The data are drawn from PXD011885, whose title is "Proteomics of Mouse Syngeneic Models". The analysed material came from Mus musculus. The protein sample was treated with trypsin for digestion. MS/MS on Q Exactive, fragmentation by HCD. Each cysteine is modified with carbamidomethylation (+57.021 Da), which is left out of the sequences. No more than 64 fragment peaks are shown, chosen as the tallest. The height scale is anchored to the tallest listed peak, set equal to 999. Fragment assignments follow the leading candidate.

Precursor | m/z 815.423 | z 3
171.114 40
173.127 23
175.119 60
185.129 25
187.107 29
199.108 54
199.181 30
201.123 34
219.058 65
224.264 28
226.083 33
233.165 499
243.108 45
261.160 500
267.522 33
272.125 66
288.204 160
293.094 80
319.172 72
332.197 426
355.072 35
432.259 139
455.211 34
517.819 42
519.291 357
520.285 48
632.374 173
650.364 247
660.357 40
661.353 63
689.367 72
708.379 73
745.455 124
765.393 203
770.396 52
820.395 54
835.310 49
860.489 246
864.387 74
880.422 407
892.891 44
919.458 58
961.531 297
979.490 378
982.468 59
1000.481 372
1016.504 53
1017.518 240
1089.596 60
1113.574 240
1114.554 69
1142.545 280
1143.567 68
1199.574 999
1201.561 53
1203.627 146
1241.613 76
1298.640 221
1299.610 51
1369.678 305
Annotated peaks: b9 at 1000.481; y5 at 519.291; y9 at 961.531; y8 at 860.489; b10 at 1113.574; y6 at 632.374; y11 at 1203.627; y4 at 432.259; y7 at 745.455; b11 at 1241.613; y3 at 319.172; y1 at 175.119; y10 at 1089.596; b9-18 at 982.468; b7 at 770.396; b2 at 201.123; a2 at 173.127
Peptide: LSVFHGETEIQNQTDLLSLSGR (0.99)
Modified residues: none
Molecular formula: C105H170N30O37
Monoisotopic mass: 2443.2343 Da
Explained intensity: 28%
Cleavages seen: 14 of 21
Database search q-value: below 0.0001
Protein match: Isoleucine--tRNA ligase, cytoplasmic (Iars1, Q8BU30)
Species: Mus musculus
Precursor neutral mass: 2443.247 Da
Order not fixed by the main ion series: L1-S2, V3-E7, T8-E9, S20-G21